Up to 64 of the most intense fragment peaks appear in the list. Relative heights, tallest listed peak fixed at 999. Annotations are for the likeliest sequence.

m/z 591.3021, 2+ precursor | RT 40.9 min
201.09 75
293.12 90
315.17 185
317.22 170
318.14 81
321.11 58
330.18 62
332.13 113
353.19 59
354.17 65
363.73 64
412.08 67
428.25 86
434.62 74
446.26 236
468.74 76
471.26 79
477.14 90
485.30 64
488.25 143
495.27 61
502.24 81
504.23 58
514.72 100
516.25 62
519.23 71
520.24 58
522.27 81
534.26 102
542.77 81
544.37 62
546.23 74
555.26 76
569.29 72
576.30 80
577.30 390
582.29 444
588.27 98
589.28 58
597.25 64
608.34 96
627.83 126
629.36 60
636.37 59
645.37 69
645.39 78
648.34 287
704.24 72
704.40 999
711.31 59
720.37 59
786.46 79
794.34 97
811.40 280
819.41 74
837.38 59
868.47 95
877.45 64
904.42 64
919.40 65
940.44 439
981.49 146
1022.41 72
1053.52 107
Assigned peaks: 317.22: y3; 446.26: y4; 577.30: y5; 648.34: y6; 811.40: y7; 940.44: y8; 1053.52: y9; 534.26: b4; 428.25: y4-H2O; 353.19: b3-H2O; 354.17: b3-NH3; 516.25: b4-H2O; 588.27: b5-NH3; 919.40: b8-NH3; 582.29: p-H2O++; 332.13: int AME
Peptide: QIEYAMEAVK
Assignment confidence: very strong, 99%
Modified residues: none
Elemental formula: C52H84N12O17S
Precursor error: +8.3 ppm
Share of listed intensity explained: 39%
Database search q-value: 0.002
Taxon: Homo sapiens
Precursor neutral mass: 1180.590 Da
Specificity: one end was not made by the enzyme

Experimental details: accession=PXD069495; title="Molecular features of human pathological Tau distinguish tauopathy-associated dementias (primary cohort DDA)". Taxonomy: Homo sapiens. Sample details: material: cerebral cortex; clinical group: Alzheimer disease; extract: sarkosyl-insoluble fraction. Protease: trypsin. Instrument for these spectra: timsTOF Pro.